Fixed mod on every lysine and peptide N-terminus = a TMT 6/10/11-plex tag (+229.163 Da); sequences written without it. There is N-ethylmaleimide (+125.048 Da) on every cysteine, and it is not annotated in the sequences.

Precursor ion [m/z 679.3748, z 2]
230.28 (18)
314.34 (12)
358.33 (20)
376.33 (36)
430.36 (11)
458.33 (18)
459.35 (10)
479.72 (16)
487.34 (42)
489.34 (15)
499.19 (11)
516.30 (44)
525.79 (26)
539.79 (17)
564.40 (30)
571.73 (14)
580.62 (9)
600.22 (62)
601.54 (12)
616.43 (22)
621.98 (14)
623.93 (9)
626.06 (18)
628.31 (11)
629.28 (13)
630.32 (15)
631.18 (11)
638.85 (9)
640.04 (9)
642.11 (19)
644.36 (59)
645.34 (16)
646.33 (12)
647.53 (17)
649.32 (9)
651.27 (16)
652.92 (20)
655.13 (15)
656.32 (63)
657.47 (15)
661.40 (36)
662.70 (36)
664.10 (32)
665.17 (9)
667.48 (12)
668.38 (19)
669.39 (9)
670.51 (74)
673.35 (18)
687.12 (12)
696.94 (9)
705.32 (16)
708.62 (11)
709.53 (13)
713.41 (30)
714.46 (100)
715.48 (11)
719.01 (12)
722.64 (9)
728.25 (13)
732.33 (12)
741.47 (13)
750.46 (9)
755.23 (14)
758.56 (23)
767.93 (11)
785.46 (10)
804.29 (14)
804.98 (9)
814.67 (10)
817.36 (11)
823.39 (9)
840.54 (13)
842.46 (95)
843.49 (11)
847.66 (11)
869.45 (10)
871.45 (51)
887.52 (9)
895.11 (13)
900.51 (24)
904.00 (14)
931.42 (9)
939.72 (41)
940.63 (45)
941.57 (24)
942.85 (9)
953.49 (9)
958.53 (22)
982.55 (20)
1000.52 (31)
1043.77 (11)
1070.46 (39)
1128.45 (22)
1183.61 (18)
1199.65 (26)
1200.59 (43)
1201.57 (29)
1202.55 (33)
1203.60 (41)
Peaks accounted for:
mz,ion
516.30,y3+ +CIR
871.45,y6+ +LLE
1000.52,y7+ +E
358.33,b1+ +Q
487.34,b2+ +E
600.22,b3+ +L
713.41,b4+ +L
842.46,b5+ +E
1070.46,b6+ +C
1183.61,b7+ +I
499.19,y3-NH3+
670.51,precursor-H2O++
843.49,b5+ 13C
Possible sequences:
1) QELLECIR	99%
Mods: only the fixed ones
Elemental formula: C56[13C]4H101N14[15N]O18S
Theoretical neutral mass: 1356.7274 Da
Share of listed intensity explained: 24%
Cleavages seen: 7 of 7
Residues the ladder does not order: none

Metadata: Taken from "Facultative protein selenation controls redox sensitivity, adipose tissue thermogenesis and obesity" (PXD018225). Biological source: Mus musculus. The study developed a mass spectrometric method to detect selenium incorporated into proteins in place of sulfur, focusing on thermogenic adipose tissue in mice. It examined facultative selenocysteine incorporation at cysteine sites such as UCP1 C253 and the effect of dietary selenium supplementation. The digest was prepared with trypsin. Instrument and fragmentation method: LTQ Orbitrap Velos, CID. Fragment masses are of low resolution, good to about 0.5 m/z.